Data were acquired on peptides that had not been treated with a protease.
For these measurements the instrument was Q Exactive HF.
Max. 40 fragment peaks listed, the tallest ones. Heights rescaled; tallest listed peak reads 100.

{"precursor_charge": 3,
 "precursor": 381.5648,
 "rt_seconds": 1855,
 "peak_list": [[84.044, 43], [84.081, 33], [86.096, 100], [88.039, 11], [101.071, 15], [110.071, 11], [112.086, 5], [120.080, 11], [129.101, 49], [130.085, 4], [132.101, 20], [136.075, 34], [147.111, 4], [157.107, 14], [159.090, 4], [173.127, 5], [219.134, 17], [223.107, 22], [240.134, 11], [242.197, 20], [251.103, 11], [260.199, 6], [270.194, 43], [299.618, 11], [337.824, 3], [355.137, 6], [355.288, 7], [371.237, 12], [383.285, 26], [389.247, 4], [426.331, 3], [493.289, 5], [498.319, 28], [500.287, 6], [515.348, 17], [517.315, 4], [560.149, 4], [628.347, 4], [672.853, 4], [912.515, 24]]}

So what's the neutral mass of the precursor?
1141.673 Da, found by subtracting 1.00728 from the m/z and multiplying the difference by 3.

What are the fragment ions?
y1+ 132.10 | y2+ 260.20 | y3+ 389.25 | y4+ 517.32 | b2+ 270.19 | b3+ 383.29 | b4+ 498.32 | y3-H2O+ 371.24 | y4-NH3+ 500.29 | y5-NH3+ 628.35 | a2+ 242.20 | a3+ 355.29 | imm(E-H2O) 84.04 | imm(K-NH3) 84.08 | imm(L/I) 86.10 | imm(D) 88.04 | imm(Q) 101.07 | imm(R-NH3) 112.09

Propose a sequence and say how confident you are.
RLLDQQEKL
Reliability: confident
Other possibilities: none found

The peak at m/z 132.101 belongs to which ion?
That peak, m/z 132.101, is y1+: the last residue (L), charge 1+.

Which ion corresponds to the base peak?
Ion: imm(L/I). m/z: 86.096. Corresponds to the immonium ion of leucine or isoleucine.

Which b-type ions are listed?
b2, b3 and b4.

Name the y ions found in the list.
y1, y2, y3 and y4.